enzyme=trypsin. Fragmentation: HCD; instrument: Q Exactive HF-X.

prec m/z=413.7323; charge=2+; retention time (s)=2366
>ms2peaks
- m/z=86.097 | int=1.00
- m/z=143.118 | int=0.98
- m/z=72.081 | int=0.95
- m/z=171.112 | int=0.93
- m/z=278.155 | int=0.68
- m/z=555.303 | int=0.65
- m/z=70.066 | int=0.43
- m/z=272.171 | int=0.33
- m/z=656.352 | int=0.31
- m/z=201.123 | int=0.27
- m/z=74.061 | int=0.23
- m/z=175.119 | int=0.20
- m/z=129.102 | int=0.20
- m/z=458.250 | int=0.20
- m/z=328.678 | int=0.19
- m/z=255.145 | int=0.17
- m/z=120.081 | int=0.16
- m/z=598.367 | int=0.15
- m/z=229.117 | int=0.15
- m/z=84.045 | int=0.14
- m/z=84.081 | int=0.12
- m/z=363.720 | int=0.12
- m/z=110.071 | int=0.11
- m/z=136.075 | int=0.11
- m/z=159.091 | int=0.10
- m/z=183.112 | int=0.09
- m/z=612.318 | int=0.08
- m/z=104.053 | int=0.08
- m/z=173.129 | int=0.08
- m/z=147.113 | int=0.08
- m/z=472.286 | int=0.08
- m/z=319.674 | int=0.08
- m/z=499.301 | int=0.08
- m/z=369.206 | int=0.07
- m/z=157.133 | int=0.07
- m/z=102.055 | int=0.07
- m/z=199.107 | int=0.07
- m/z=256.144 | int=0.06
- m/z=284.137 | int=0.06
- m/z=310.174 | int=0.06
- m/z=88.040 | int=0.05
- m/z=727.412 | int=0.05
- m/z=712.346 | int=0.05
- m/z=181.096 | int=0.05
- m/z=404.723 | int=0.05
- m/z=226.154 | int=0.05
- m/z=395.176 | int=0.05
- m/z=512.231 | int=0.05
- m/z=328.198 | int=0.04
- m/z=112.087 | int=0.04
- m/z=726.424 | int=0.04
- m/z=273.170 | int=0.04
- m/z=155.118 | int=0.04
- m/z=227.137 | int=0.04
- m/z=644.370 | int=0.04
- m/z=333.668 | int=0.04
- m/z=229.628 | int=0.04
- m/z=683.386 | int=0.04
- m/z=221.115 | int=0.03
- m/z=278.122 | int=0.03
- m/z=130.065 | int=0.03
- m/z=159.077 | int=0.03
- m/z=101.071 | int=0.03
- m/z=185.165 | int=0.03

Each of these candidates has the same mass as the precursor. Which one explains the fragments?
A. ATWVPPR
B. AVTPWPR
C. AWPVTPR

B, which is AVTPWPR.

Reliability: 99%
Ions assigned:
| m/z | ion |
|---|---|
| 70.066 | P immonium |
| 72.081 | V immonium |
| 74.061 | T immonium |
| 112.087 | R-NH3 immonium |
| 143.118 | a2 |
| 159.091 | W immonium |
| 171.112 | b2 |
| 173.129 | int(VT-CO) |
| 175.119 | y1 |
| 181.096 | int(TP-H2O) |
| 183.112 | int(VT-H2O) |
| 199.107 | int(TP) |
| 201.123 | int(VT) |
| 255.145 | y2-NH3 |
| 256.144 | int(PW-CO) |
| 272.171 | y2 |
| 278.155 | y4++ |
| 284.137 | int(PW) |
| 319.674 | y5-H2O++ |
| 328.678 | y5++ |
| 404.723 | precursor-H2O++ |
| 458.250 | y3 |
| 656.352 | y5 |